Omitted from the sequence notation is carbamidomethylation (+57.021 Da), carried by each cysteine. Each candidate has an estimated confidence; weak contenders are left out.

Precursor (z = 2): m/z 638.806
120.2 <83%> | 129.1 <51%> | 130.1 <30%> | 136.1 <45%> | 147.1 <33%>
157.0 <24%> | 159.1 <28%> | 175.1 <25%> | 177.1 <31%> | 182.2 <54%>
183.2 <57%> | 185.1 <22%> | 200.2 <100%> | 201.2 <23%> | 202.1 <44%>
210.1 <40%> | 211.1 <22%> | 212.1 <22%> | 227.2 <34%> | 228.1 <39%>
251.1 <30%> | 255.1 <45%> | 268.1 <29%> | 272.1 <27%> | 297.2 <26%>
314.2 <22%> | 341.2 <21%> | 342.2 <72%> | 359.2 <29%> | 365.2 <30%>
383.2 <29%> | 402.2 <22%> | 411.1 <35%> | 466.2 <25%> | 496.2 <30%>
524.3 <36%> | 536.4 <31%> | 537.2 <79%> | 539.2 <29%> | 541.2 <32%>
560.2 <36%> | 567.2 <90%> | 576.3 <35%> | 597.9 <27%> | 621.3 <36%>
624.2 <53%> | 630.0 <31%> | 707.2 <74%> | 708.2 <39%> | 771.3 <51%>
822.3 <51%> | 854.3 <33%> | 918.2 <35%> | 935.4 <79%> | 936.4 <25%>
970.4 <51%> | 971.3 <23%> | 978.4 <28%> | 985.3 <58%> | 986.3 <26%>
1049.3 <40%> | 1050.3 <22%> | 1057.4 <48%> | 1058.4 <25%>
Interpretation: QVMFFSATM[Oxidation]AK
Probability: 0.99
Modifications: oxidation on M9; Elemental formula: C57H89N13O16S2; Theoretical neutral mass: 1275.5992 Da; Intensity explained: 23%; Observed mass: 1275.597 Da
Peak assignments:
120.2 <83%> F immonium | 129.1 <51%> unassigned | 130.1 <30%> unassigned | 136.1 <45%> unassigned | 147.1 <33%> y1
157.0 <24%> unassigned | 159.1 <28%> unassigned | 175.1 <25%> unassigned | 177.1 <31%> unassigned | 182.2 <54%> unassigned
183.2 <57%> unassigned | 185.1 <22%> unassigned | 200.2 <100%> unassigned | 201.2 <23%> unassigned | 202.1 <44%> unassigned
210.1 <40%> unassigned | 211.1 <22%> unassigned | 212.1 <22%> unassigned | 227.2 <34%> unassigned | 228.1 <39%> b2
251.1 <30%> unassigned | 255.1 <45%> unassigned | 268.1 <29%> unassigned | 272.1 <27%> unassigned | 297.2 <26%> unassigned
314.2 <22%> unassigned | 341.2 <21%> b3-H2O | 342.2 <72%> unassigned | 359.2 <29%> b3 | 365.2 <30%> y3
383.2 <29%> unassigned | 402.2 <22%> unassigned | 411.1 <35%> unassigned | 466.2 <25%> y4 | 496.2 <30%> unassigned
524.3 <36%> unassigned | 536.4 <31%> unassigned | 537.2 <79%> y5 | 539.2 <29%> unassigned | 541.2 <32%> unassigned
560.2 <36%> unassigned | 567.2 <90%> unassigned | 576.3 <35%> unassigned | 597.9 <27%> unassigned | 621.3 <36%> unassigned
624.2 <53%> y6 | 630.0 <31%> precursor-H2O 2+ | 707.2 <74%> unassigned | 708.2 <39%> unassigned | 771.3 <51%> y7
822.3 <51%> unassigned | 854.3 <33%> unassigned | 918.2 <35%> y8 | 935.4 <79%> unassigned | 936.4 <25%> unassigned
970.4 <51%> unassigned | 971.3 <23%> unassigned | 978.4 <28%> unassigned | 985.3 <58%> unassigned | 986.3 <26%> unassigned
1049.3 <40%> y9 | 1050.3 <22%> y9 isotope | 1057.4 <48%> unassigned | 1058.4 <25%> unassigned

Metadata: The sample analysed here came from Plasmodium berghei anka. Formaldehyde-fixed parasites lysed in RIPA, anti-HA magnetic bead immunoprecipitation, on-bead urea reduction/alkylation and trypsin digestion, C18 desalting; nanoLC-ESI-MS/MS DDA on Q Exactive Plus or Orbitrap Fusion Lumos, 90 min C18 gradient. The sample: strain: ANKA; extract: anti-HA co-immunoprecipitation. Expect fragment mass errors of up to 0.5 m/z.